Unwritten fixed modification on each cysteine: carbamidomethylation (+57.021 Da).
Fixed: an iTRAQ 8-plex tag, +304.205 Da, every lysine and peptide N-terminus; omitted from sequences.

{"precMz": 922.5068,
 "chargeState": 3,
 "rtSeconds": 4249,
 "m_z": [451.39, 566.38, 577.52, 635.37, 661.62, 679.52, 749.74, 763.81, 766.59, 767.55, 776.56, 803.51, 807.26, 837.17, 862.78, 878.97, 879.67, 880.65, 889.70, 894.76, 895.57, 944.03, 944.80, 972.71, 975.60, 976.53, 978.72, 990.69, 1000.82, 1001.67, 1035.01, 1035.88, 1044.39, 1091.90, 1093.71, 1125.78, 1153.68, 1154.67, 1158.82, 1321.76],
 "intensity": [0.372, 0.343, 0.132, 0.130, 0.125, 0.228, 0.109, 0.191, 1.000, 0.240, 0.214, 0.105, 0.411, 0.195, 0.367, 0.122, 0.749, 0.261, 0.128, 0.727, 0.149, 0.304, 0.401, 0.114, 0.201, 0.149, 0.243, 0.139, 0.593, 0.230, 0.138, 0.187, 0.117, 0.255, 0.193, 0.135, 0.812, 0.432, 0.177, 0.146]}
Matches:
* VRTDITYPAGFM(ox)DVISIDK, firm, 99%
PTMs: oxidation on M12 | Elemental formula: C110[13C]14H201N29[15N]2O37S | Bond coverage: 13 of 18 | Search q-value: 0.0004 | Stretches of unproven order: V1-D4, P8-A9, G10-F11
Matched peaks:
| m/z | ion |
|---|---|
| 451.39 | y1+ |
| 566.38 | y2+ |
| 577.52 | b7++ |
| 661.62 | b9++ or b3+ |
| 679.52 | y3+ |
| 763.81 | b11++ |
| 766.59 | y4+ |
| 767.55 | y4+ M+1 |
| 776.56 | b4+ |
| 807.26 | y12++ |
| 837.17 | b12++ |
| 879.67 | y5+ |
| 880.65 | y5+ M+1 |
| 889.70 | b5+ |
| 894.76 | b13++ |
| 944.03 | b14++ |
| 972.71 | b6-H2O+ |
| 978.72 | y6+ |
| 990.69 | b6+ |
| 1000.82 | b15++ |
| 1044.39 | b16++ or y16-H2O++ |
| 1091.90 | b17-H2O++ |
| 1093.71 | y7+ |
| 1125.78 | a7+ |
| 1153.68 | b7+ |
| 1154.67 | b7+ M+1 |
| 1321.76 | b9+ |

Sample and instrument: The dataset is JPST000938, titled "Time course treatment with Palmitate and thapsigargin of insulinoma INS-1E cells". The origin of the sample is Rattus rattus. Sample details: material: INS-1E insulinoma cells; strain: INS-1E. Enzymatic digestion was performed using trypsin. Mass spectrometer: LTQ Orbitrap Velos. Fragmentation method: CID. Low-resolution MS/MS; allow 0.5 m/z on fragment masses.